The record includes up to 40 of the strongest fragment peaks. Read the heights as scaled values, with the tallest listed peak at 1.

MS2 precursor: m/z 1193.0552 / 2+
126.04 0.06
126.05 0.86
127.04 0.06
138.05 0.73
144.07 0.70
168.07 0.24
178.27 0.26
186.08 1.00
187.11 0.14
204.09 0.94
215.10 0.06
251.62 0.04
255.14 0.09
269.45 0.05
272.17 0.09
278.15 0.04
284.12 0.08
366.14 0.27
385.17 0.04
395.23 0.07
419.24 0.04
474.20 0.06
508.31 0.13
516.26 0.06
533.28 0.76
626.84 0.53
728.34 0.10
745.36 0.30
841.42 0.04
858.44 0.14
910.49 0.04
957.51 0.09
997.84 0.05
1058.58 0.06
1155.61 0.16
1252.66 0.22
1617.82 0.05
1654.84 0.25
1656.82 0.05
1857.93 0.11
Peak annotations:
y2	272.17
y3	419.24
y4	533.28
y6	745.36
y7	858.44
y8	957.51
y9	1058.58
y10	1155.61
y11	1252.66
y11++	626.84
b2	215.10
b9	910.49
y2-NH3	255.14
y4-NH3	516.26
y6-NH3	728.34
y7-NH3	841.42
b3-H2O	284.12
b4-H2O	385.17
a2	187.11
ox HexNAc fragment	138.05
ox HexNAc fragment	144.07
ox HexNAc-2H2O	168.07
ox HexNAc-H2O	186.08
ox HexNAc	204.09
ox HexHexNAc	366.14
Y0	1654.84
Y1	1857.93
int PPTV	395.23
int PDNF	474.20
int PPTVL	508.31
First choice: DVSTPPTVLPDNFPR with O-linked sugar of composition HexNAc2Hex2 (+730.264 Da); the site is not settled (confidence 0.90)
Precursor neutral mass: 2384.096 Da

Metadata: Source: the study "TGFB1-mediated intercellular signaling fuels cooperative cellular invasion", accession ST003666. Sample: Homo sapiens. Experimental condition: material: conditioned medium; strain: leader subpopulation. Digest: trypsin. Spectra from Thermo Orbitrap Fusion Lumos Tribrid, fragmentation method HCD.